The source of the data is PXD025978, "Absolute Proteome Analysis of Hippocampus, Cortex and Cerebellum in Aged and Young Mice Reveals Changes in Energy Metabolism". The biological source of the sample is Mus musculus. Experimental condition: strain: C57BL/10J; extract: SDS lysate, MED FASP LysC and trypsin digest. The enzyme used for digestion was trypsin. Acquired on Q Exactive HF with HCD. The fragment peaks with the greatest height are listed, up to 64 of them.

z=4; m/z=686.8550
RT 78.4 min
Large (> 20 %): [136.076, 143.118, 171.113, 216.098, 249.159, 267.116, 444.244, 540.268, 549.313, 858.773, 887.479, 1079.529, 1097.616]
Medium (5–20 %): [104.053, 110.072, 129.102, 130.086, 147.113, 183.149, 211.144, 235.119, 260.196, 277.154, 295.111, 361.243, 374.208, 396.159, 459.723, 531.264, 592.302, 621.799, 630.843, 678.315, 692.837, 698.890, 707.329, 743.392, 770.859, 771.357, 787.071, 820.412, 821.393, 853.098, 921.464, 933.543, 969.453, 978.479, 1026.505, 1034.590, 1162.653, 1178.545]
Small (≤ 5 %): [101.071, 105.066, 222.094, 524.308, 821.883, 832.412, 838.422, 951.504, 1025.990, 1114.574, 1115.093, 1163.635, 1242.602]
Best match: GISQMPLRYGMNPHQTPAQLYTLK (confidence 90%)
PTMs: none
Molecular formula: C122H194N34O34S2
Precursor error: -1.1 ppm
Bond coverage: 11 of 23
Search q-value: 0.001
Protein match: Bifunctional purine biosynthesis protein ATIC (Atic, Q9CWJ9)
Species: Mus musculus
Stretches of unproven order: G1-I2, S3-Q4, P6-N12, P13-H14, P17-L20
Marked peaks: 101.071 imm Q, 104.053 imm M, 110.072 imm H, 129.102 y1-H2O, 130.086 y1-NH3, 136.076 imm Y, 143.118 a2, 147.113 y1, 171.113 b2, 260.196 y2, 361.243 y3, 524.308 y4, 698.890 y12++, 743.392 y19+++, 787.071 y20+++, 858.773 y22+++, 933.543 y8, 1034.590 y9, 1114.574 y19++, 1162.653 y10